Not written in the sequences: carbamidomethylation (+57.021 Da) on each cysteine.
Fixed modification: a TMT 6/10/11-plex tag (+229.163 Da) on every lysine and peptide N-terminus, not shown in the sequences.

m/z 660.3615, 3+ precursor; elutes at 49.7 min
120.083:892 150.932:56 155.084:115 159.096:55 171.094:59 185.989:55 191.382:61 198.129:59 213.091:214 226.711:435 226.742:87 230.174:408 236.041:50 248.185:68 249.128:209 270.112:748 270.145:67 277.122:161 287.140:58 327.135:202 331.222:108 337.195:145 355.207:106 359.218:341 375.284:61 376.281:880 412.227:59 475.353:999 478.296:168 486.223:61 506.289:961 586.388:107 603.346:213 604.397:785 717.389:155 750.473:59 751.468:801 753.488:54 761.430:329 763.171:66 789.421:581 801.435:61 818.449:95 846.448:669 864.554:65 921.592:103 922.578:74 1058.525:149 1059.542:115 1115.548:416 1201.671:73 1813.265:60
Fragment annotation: y1 +K (376.281), y2 +V (475.353), y3 +E (604.397), y4 +F (751.468), y5 +L (864.554), b1 +E (359.218), b2 +F (506.289), b3 +P (603.346), b4 +W (789.421), b5 +G (846.448), b7 +PD (1058.525), b8 +G (1115.548), y3-H2O (586.388), a1 (331.222), a2 (478.296), a4 (761.430), a5 (818.449), internal GP (155.084), internal PD (213.091), internal FE-CO (249.128), internal GPD (270.112), internal FE (277.122), internal GPDG (327.135), Imm-F (120.083), Imm-W (159.096), intact tag (230.174), b7 13C (1059.542)
Sequence: EFPWGPDGLFEVK, good
Modified residues: only the fixed ones
Elemental formula: C90[13C]8H141N17[15N]2O24
Precursor mass error: +1.0 ppm
Bond coverage: 11 of 12
Precursor neutral mass: 1978.063 Da
Order not fixed by the main ion series: P6-D7

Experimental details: Sample species: Arabidopsis thaliana. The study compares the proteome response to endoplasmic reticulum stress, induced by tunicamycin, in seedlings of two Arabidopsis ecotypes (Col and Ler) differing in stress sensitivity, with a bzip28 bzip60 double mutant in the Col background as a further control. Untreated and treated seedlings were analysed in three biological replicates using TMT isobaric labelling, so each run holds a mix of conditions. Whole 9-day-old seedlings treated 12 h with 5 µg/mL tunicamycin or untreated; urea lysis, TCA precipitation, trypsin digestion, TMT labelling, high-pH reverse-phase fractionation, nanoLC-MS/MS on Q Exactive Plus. Sample details: material: whole seedlings. Protease: trypsin. Acquired with HCD fragmentation.